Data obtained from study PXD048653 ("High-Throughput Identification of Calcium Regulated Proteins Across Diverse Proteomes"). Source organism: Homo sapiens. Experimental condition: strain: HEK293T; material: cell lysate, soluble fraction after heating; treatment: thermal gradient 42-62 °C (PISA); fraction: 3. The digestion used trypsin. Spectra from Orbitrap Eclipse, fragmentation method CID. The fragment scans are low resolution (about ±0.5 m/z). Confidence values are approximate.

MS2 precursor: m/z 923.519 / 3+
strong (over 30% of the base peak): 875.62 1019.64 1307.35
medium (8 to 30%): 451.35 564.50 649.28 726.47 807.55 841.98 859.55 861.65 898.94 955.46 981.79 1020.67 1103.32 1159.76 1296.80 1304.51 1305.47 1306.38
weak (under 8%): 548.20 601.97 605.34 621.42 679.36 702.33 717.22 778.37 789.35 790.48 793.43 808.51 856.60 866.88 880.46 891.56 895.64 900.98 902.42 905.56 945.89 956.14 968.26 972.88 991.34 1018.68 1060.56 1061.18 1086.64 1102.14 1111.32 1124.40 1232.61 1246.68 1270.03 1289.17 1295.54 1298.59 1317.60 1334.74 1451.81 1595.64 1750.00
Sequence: (+304.21)-ENTPLLNC(+57.02)AK(+304.21)PDQDIK(+304.21) (prob. 0.99)
Chemical formula: C102[13C]21H205N25[15N]6O37S
Calculated mass: 2767.5360 Da
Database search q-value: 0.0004
Precursor neutral mass: 2767.535 Da
Residues whose order the peaks leave open: E1-N2, P4-L5, P11-D12
Ion assignments:
451.35  y1
564.50  y2
621.42  a3
649.28  b3
679.36  y3
726.47  y7++
790.48  y4-NH3
807.55  y4
808.51  y4 M+1
841.98  y9++
859.55  b5
875.62  b10++
898.94  y10++
905.56  y5-NH3
955.46  y11++ or b6-NH3
981.79  b12++
1019.64  y6
1020.67  y6 M+1
1086.64  b7
1102.14  y14-H2O++
1103.32  b14++
1111.32  y14++
1159.76  b15++
1246.68  b8
1317.60  b9
1451.81  y7
1750.00  b10